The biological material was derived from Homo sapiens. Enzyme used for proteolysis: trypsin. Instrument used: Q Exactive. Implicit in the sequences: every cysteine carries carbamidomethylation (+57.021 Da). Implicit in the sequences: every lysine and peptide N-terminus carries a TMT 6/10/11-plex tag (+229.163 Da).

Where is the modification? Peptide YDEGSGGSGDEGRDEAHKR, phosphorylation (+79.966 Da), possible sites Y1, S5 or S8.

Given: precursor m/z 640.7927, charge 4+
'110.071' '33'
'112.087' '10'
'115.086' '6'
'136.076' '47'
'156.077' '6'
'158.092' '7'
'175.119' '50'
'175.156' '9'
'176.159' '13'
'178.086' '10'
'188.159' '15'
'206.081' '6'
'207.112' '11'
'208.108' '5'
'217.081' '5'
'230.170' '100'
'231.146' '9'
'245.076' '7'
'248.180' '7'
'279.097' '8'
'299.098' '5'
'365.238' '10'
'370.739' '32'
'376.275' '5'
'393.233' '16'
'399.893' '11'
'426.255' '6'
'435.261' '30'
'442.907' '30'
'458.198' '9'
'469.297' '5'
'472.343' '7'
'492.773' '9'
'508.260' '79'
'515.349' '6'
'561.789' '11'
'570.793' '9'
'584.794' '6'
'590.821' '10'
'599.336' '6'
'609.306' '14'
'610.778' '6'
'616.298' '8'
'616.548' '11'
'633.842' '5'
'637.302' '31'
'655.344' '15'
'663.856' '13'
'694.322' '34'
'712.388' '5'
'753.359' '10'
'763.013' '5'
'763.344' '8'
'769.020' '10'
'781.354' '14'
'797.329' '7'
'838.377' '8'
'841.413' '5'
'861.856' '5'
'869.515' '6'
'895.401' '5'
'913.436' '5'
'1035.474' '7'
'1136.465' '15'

The residue carrying it is S8: YDEGSGGS[Phospho]GDEGRDEAHKR. S8 accounts for b5 at 781.354, b6 at 838.377 and b7 at 895.401, which S5 cannot do. The modification must be on S8, not on Y1, to fit b2 at 508.260, b3 at 637.302 and b4 at 694.322.

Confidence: confident, 99%
Fragment ions: 230.17 [tag ion]; 508.26 [b2]; 175.12 [y1]; 136.08 [immonium Y]; 694.32 [b4]; 110.07 [immonium H]; 370.74 [y4^2]; 637.30 [b3]; 435.26 [y5^2]; 442.91 [y9^3]; 393.23 [b1]; 655.34 [y9-NH3^2]; 1136.47 [b10-H3PO4]; 609.31 [a3]; 781.35 [b5]; 663.86 [y9^2]; 616.55 [p-H3PO4^4 13C]; 399.89 [y8^3]; 590.82 [y8-NH3^2]; 365.24 [a1]; 753.36 [a5]; 112.09 [immonium R-NH3]; 458.20 [internal DEGR]; 492.77 [y6^2]; 616.30 [p-H3PO4^4]; 763.34 [b5-H2O]; 838.38 [b6]; 245.08 [internal DE]; 158.09 [y1-NH3]; 1035.47 [y18-H3PO4^2]; 797.33 [b14-H3PO4^2]; 426.26 [y5-H2O^2]; 515.35 [y2-NH3]; 869.52 [y5]; 599.34 [y8^2]; 217.08 [internal DE-CO]; 913.44 [y16-H3PO4^2]; 841.41 [y14-H3PO4^2]; 895.40 [b7]; 861.86 [b15-H3PO4^2]